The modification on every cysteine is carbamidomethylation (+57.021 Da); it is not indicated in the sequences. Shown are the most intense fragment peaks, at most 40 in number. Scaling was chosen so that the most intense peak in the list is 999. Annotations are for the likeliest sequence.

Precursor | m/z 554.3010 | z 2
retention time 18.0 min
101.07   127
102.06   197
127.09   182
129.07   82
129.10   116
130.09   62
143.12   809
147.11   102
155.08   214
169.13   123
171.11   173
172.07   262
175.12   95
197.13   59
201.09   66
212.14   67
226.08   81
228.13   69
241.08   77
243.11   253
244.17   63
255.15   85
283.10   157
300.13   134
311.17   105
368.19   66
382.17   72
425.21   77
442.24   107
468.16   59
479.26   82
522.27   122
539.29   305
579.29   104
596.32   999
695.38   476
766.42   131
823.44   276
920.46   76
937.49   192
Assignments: internal GA-CO = 101.07, internal GP-CO = 127.09, internal GA = 129.07, a2 = 143.12, internal GP = 155.08, b2 = 171.11, internal NG = 172.07, y1 = 175.12, internal IN = 228.13, internal NGA = 243.11, y2-NH3 = 255.15, y4-NH3 = 425.21, y4 = 442.24, y5-NH3 = 522.27, y5 = 539.29, y6-NH3 = 579.29, y6 = 596.32, y7 = 695.38, y8 = 766.42, y9 = 823.44, y10-NH3 = 920.46, y10 = 937.49
Rank 1: GINGAVGPP(ox)GPR
Match confidence: 0.70
Alternative assignments: other (0.30)

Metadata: The origin of the sample is Mus musculus. Recorded for this sample: material: plantaris tendon; genotype: wild type; treatment: mechanical overload; time: 14 days overload; extract: 4 M guanidine-HCl soluble fraction. Digestion enzyme: trypsin. Instrument used: Q Exactive.